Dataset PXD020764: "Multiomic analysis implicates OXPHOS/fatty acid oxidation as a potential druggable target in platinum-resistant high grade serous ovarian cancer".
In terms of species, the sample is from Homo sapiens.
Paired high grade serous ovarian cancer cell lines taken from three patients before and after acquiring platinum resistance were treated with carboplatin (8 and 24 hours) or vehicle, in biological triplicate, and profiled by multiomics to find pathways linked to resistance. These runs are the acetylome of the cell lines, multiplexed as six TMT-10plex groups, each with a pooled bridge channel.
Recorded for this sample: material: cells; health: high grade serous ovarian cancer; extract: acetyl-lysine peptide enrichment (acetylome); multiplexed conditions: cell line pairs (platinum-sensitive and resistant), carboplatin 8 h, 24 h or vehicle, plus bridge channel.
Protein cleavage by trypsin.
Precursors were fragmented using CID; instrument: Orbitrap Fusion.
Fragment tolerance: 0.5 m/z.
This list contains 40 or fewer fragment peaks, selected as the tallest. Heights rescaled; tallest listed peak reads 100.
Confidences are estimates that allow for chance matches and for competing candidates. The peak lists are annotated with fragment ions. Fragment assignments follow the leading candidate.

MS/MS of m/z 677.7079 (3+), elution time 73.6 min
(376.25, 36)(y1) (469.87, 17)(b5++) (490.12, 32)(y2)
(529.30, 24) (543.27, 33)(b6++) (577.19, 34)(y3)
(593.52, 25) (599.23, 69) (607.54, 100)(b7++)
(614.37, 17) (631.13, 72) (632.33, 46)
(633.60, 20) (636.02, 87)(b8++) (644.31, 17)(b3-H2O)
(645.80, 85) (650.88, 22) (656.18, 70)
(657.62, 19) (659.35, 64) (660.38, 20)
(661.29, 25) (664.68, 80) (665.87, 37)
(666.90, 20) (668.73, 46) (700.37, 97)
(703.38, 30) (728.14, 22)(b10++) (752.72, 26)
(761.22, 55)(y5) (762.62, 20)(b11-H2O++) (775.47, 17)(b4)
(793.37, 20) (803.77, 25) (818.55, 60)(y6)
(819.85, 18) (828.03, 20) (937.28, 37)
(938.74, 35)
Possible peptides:
* [+229.1629]-RFELYFQGPSSNK[+229.1629] (prob. 99%)
PTMs: a TMT 6/10/11-plex tag on the N-terminus and a TMT 6/10/11-plex tag on K13; Molecular formula: C88[13C]8H145N21[15N]2O25; Calculated monoisotopic mass: 2030.0991 Da; Matched intensity: 33%; Cleavages seen: 8 of 12; Protein: DNA replication licensing factor MCM7 (MCM7, P33993); Species: Homo sapiens; Residues the ladder does not order: R1-L4, P9-S10